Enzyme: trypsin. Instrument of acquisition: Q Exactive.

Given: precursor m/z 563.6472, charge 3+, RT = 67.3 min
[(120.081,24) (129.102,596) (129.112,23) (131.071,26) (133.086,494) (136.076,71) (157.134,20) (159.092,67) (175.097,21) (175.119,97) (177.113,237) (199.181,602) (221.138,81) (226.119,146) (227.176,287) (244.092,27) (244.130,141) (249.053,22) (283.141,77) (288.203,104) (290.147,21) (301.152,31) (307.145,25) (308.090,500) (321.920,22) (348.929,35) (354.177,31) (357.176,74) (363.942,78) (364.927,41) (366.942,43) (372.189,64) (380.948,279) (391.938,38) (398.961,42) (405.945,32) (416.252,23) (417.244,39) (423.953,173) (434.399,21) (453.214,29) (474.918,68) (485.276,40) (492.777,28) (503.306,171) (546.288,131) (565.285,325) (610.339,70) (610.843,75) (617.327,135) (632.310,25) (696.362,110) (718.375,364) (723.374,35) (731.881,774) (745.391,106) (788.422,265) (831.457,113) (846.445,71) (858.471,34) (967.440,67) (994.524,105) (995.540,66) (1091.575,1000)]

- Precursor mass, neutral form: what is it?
  From (m/z − 1.00728) × 3 we get 1687.920 Da.

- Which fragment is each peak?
  175.119 (y1), 288.203 (y2), 417.244 (y3), 546.288 (y4), 617.327 (y5), 718.375 (y6), 831.457 (y7), 994.524 (y8), 1091.575 (y9), 610.339 (y10(2+)), 696.362 (y12(2+)), 731.881 (y13(2+)), 788.422 (y14(2+)), 227.176 (b2), 858.471 (b8), 723.374 (y13-NH3(2+)), 199.181 (a2), 244.092 (int AGD), 244.130 (int DK), 301.152 (int GDK), 357.176 (int LAGD), 372.189 (int AGDK), 136.076 (imm Y), 610.843 (y10(2+) iso1)

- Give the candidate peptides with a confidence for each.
  ILAGDKPYITAEELR
Match confidence: very high